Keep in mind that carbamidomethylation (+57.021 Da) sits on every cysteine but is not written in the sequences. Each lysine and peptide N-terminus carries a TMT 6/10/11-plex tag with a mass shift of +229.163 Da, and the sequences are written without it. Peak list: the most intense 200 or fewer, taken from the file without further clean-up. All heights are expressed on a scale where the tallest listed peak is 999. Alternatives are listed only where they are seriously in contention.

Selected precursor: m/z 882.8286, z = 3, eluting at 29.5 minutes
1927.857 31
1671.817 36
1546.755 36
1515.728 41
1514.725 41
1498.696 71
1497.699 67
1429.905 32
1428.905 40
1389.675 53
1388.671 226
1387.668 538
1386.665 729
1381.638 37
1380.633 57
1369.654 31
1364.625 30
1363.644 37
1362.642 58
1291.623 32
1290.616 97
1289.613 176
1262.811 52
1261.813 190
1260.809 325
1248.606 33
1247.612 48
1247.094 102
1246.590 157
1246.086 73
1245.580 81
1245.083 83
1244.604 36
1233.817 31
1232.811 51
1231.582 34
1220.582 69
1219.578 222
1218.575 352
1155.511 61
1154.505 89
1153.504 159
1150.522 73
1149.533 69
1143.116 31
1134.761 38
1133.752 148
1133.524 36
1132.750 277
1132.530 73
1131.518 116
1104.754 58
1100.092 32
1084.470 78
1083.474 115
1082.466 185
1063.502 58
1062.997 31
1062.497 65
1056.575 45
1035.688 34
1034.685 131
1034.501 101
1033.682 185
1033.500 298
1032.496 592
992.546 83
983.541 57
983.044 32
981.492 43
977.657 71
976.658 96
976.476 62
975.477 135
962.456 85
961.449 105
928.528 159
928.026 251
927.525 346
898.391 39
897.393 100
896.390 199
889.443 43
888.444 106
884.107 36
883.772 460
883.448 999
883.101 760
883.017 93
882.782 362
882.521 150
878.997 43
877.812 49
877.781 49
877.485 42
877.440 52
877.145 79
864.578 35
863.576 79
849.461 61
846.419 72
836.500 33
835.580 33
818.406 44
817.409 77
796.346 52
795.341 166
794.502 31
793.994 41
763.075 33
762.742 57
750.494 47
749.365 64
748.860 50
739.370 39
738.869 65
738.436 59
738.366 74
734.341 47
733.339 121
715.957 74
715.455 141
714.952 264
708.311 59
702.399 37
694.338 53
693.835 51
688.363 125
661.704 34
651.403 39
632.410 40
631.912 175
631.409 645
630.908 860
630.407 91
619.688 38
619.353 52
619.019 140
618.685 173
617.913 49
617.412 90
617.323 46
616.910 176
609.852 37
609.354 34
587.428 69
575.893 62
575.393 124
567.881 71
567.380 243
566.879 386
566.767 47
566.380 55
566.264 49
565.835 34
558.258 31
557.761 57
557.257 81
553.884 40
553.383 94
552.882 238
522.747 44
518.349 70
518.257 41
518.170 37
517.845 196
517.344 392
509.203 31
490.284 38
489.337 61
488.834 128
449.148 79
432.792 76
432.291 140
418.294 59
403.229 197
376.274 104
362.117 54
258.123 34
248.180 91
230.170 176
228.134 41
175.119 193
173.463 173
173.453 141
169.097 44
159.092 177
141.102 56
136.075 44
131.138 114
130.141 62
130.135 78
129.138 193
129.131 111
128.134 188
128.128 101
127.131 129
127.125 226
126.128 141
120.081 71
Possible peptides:
#1 KYLLGVQPAWGSAEAVDIDR | very strong
Formula: C115[13C]8H194N28[15N]2O34; Calculated monoisotopic mass: 2645.4583 Da; Mass error: +2.1 ppm; Share of listed intensity explained: 55%; Cleavages seen: 18 of 19; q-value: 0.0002; Observed mass: 2645.464 Da; Residues whose order the peaks leave open: I18-D19
Fragment matches: y1 (175.119), y3 (403.229), y4 (518.257), y5 (617.323), y6 (688.363), y7 (817.409), y8 (888.444), y9 (975.477), y10 (1032.496), y11 (1218.575), y12 (1289.613), y13 (1386.665), y13²⁺ (693.835), y14 (1514.725), b1 (587.428), b2 (750.494), b3 (863.576), b3²⁺ (432.291), b4 (976.658), b4²⁺ (488.834), b5 (1033.682), b5²⁺ (517.344), b6 (1132.750), b6²⁺ (566.879), b7 (1260.809), b7²⁺ (630.908), b9 (1428.905), b9²⁺ (714.952), b11²⁺ (836.500), y14-NH3 (1497.699), y14-H2O²⁺ (748.860), a3 (835.580), a6 (1104.754), a7 (1232.811), p-NH3³⁺ (877.145), internal PA-CO (141.102), internal PA (169.097), internal VQ (228.134), internal AW (258.123), imm Y (136.075), imm W (159.092), tag ion (230.170), reporter ion (126.128), reporter ion (127.125), reporter ion (127.131), reporter ion (128.128), reporter ion (128.134), reporter ion (129.131), reporter ion (129.138), reporter ion (130.135), reporter ion (130.141), reporter ion (131.138), b3²⁺ iso1 (432.792), b4²⁺ iso1 (489.337), b5²⁺ iso1 (517.845), b5²⁺ iso2 (518.349), b6²⁺ iso1 (567.380), b6²⁺ iso2 (567.881), b7²⁺ iso1 (631.409), b7²⁺ iso2 (631.912), b7²⁺ iso3 (632.410), y13²⁺ iso1 (694.338), b9²⁺ iso1 (715.455), b9²⁺ iso2 (715.957), y14-H2O²⁺ iso1 (749.365), y7 iso1 (818.406), b3 iso1 (864.578), p-NH3³⁺ iso1 (877.485), p-NH3³⁺ iso2 (877.812), y8 iso1 (889.443), y9 iso1 (976.476), b4 iso1 (977.657), y10 iso1 (1033.500), y10 iso2 (1034.501), b5 iso1 (1034.685), b5 iso2 (1035.688), b6 iso1 (1133.752), b6 iso2 (1134.761), y11 iso1 (1219.578), y11 iso2 (1220.582), a7 iso1 (1233.817), b7 iso1 (1261.813), b7 iso2 (1262.811), y12 iso1 (1290.616), y12 iso2 (1291.623), y13 iso1 (1387.668), y13 iso2 (1388.671), y13 iso3 (1389.675), b9 iso1 (1429.905), y14-NH3 iso1 (1498.696), y14 iso1 (1515.728)

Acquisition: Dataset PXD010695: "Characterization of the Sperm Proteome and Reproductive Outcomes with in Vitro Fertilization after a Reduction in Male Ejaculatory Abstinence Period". Sample: Homo sapiens. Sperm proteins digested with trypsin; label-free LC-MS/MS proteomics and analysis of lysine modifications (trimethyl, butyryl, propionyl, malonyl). Sample details: material: sperm from semen; clinical group: normal. The digest was prepared with trypsin. Tandem mass spectra were obtained on Orbitrap Fusion by means of HCD fragmentation.